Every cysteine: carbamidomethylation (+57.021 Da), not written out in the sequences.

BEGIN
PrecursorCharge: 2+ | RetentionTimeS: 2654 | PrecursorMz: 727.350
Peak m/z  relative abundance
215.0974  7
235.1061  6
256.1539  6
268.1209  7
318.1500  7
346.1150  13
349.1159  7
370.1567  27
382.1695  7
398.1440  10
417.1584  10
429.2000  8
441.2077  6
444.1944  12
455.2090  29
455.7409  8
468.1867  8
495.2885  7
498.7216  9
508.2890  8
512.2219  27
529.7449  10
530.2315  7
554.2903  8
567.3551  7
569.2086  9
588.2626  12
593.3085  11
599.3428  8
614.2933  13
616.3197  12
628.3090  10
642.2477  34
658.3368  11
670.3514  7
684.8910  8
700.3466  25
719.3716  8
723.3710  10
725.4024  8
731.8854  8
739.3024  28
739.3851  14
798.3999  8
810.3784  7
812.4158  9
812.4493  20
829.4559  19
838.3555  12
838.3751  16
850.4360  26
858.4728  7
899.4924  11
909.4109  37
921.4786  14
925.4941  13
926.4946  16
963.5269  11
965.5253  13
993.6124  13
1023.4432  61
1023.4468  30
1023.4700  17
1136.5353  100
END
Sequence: HDYPEPVANLLGE
Certainty: high
Molecular formula: C65H96N16O22
Monoisotopic mass: 1452.6885 Da
Cleavages seen: 6 of 12
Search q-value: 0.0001
From protein: 33 kDa chaperonin (hslO, B8GYL6)
Precursor neutral mass: 1452.685 Da
Specificity: one end was not made by the enzyme
Order not shown by the fragments: H1-E5, L11-E13
Fragment ions: 370.16: b6^2+, 398.14: b3-18, 455.21: b8^2+, 495.29: int. PVANL, 512.22: b9^2+, 616.32: y6, 642.25: b5, 739.30: b6, 810.38: a7, 812.45: y8, 838.38: b7, 909.41: b8, 1023.45: b9, 1136.54: b10

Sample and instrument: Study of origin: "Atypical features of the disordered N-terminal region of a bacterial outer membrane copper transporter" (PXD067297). Taxon: Caulobacter vibrioides NA1000. Conditions of this sample: strain: NA1000; medium: PYE. The protease used was trypsin. The instrument used was timsTOF Pro.